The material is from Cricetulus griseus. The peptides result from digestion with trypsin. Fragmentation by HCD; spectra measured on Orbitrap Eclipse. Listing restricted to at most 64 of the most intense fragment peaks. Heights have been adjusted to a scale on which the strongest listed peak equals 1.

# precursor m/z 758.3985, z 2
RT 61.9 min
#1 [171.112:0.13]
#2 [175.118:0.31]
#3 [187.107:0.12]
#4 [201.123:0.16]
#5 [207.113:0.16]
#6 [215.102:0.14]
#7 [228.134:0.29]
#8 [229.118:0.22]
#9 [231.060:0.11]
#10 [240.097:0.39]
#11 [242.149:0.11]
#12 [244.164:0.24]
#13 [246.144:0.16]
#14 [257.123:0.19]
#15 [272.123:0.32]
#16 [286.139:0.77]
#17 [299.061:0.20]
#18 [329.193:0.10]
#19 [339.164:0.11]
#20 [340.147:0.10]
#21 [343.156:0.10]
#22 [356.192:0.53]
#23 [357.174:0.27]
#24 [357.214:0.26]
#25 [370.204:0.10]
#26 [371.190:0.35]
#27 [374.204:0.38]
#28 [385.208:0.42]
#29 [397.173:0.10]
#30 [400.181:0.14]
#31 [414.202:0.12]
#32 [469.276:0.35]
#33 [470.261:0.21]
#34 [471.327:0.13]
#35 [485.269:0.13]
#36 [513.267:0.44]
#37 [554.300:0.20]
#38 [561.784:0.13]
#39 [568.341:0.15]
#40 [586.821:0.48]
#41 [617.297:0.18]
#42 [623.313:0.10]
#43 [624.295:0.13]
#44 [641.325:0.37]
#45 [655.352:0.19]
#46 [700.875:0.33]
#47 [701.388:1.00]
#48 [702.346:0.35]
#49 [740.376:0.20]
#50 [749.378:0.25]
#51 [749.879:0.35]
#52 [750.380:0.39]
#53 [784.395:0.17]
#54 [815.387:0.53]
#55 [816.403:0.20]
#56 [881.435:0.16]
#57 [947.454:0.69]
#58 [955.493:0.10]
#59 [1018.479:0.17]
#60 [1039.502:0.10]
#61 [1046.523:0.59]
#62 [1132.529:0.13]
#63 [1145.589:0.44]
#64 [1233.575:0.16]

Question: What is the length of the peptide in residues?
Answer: A total of 14 residues.

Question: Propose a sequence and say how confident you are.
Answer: AAEVVVYETPQPGR [90%]

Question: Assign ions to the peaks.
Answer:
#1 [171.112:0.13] [?]
#2 [175.118:0.31] [y1]
#3 [187.107:0.12] [?]
#4 [201.123:0.16] [?]
#5 [207.113:0.16] [?]
#6 [215.102:0.14] [?]
#7 [228.134:0.29] [?]
#8 [229.118:0.22] [?]
#9 [231.060:0.11] [?]
#10 [240.097:0.39] [?]
#11 [242.149:0.11] [?]
#12 [244.164:0.24] [?]
#13 [246.144:0.16] [?]
#14 [257.123:0.19] [?]
#15 [272.123:0.32] [b3]
#16 [286.139:0.77] [?]
#17 [299.061:0.20] [?]
#18 [329.193:0.10] [y3]
#19 [339.164:0.11] [?]
#20 [340.147:0.10] [?]
#21 [343.156:0.10] [?]
#22 [356.192:0.53] [?]
#23 [357.174:0.27] [?]
#24 [357.214:0.26] [?]
#25 [370.204:0.10] [?]
#26 [371.190:0.35] [b4]
#27 [374.204:0.38] [?]
#28 [385.208:0.42] [?]
#29 [397.173:0.10] [?]
#30 [400.181:0.14] [?]
#31 [414.202:0.12] [?]
#32 [469.276:0.35] [?]
#33 [470.261:0.21] [b5]
#34 [471.327:0.13] [?]
#35 [485.269:0.13] [?]
#36 [513.267:0.44] [?]
#37 [554.300:0.20] [y5]
#38 [561.784:0.13] [?]
#39 [568.341:0.15] [?]
#40 [586.821:0.48] [?]
#41 [617.297:0.18] [?]
#42 [623.313:0.10] [?]
#43 [624.295:0.13] [?]
#44 [641.325:0.37] [?]
#45 [655.352:0.19] [y6]
#46 [700.875:0.33] [?]
#47 [701.388:1.00] [?]
#48 [702.346:0.35] [?]
#49 [740.376:0.20] [?]
#50 [749.378:0.25] [parent-H2O(2+)]
#51 [749.879:0.35] [parent-NH3(2+)]
#52 [750.380:0.39] [parent-NH3(2+) iso1]
#53 [784.395:0.17] [y7]
#54 [815.387:0.53] [?]
#55 [816.403:0.20] [?]
#56 [881.435:0.16] [?]
#57 [947.454:0.69] [y8]
#58 [955.493:0.10] [?]
#59 [1018.479:0.17] [?]
#60 [1039.502:0.10] [?]
#61 [1046.523:0.59] [y9]
#62 [1132.529:0.13] [?]
#63 [1145.589:0.44] [y10]
#64 [1233.575:0.16] [?]

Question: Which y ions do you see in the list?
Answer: y1, y3, y5, y6, y7, y8, y9 and y10.

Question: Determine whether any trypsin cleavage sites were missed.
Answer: Missed cleavages: none.

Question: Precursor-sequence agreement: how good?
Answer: Using the theoretical m/z of 758.3937, one obtains an error of +6.3 ppm.